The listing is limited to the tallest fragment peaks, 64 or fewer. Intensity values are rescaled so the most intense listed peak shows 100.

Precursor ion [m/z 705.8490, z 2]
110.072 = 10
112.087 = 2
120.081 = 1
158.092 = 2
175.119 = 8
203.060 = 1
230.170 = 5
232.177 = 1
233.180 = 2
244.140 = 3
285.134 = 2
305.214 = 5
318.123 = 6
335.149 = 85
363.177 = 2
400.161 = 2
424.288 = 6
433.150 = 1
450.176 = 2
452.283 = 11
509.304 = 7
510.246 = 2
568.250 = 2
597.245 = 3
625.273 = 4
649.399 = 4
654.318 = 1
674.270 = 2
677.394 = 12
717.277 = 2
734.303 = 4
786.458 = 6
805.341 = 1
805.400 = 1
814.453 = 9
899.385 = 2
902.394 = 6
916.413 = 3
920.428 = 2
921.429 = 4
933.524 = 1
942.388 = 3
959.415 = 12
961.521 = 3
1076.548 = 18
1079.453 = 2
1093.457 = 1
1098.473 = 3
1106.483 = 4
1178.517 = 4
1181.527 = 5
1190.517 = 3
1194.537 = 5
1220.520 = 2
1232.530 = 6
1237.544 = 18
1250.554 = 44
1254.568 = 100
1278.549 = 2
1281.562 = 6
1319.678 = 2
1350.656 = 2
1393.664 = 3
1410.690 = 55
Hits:
* (tmtpro)-FGPAHFDC(cam)R | 0.99
PTMs: a TMTpro tag on the N-terminus and carbamidomethylation on C8
Chemical formula: C57[13C]7H92N16[15N]2O16S
Bond coverage: 8 of 8
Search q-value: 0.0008
Protein match: Titin (TTN, A0A9F5I8Y1)
Location: 1697-1705
Identified fragments:
110.072 = 10 H immonium
112.087 = 2 R-NH3 immonium
120.081 = 1 F immonium
158.092 = 2 y1-NH3
175.119 = 8 y1
203.060 = 1 none
230.170 = 5 none
232.177 = 1 none
233.180 = 2 none
244.140 = 3 none
285.134 = 2 none
305.214 = 5 intact tag
318.123 = 6 y2-NH3
335.149 = 85 y2
363.177 = 2 GPAH internal
400.161 = 2 HFD internal
424.288 = 6 a1
433.150 = 1 y3-NH3
450.176 = 2 y3
452.283 = 11 b1
509.304 = 7 b2
510.246 = 2 none
568.250 = 2 PAHFD internal
597.245 = 3 y4
625.273 = 4 none
649.399 = 4 a4
654.318 = 1 none
674.270 = 2 none
677.394 = 12 b4
717.277 = 2 y5-NH3
734.303 = 4 y5
786.458 = 6 a5
805.341 = 1 y6
805.400 = 1 none
814.453 = 9 b5
899.385 = 2 none
902.394 = 6 y7
916.413 = 3 none
920.428 = 2 none
921.429 = 4 none
933.524 = 1 a6
942.388 = 3 y8-NH3
959.415 = 12 y8
961.521 = 3 b6
1076.548 = 18 b7
1079.453 = 2 none
1093.457 = 1 none
1098.473 = 3 none
1106.483 = 4 none
1178.517 = 4 none
1181.527 = 5 none
1190.517 = 3 none
1194.537 = 5 none
1220.520 = 2 none
1232.530 = 6 none
1237.544 = 18 none
1250.554 = 44 none
1254.568 = 100 none
1278.549 = 2 none
1281.562 = 6 none
1319.678 = 2 none
1350.656 = 2 none
1393.664 = 3 none
1410.690 = 55 precursor

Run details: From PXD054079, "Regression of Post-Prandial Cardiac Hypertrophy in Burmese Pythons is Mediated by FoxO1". This sample is of Python bivittatus origin. Recorded for this sample: material: heart ventricle tissue; mixed: pooled feeding timepoints (TMT multiplex). The proteins underwent trypsin digestion. Instrument | Q Exactive HF-X. Where isotope peaks gave a fragment's charge, it was converted to its singly charged m/z.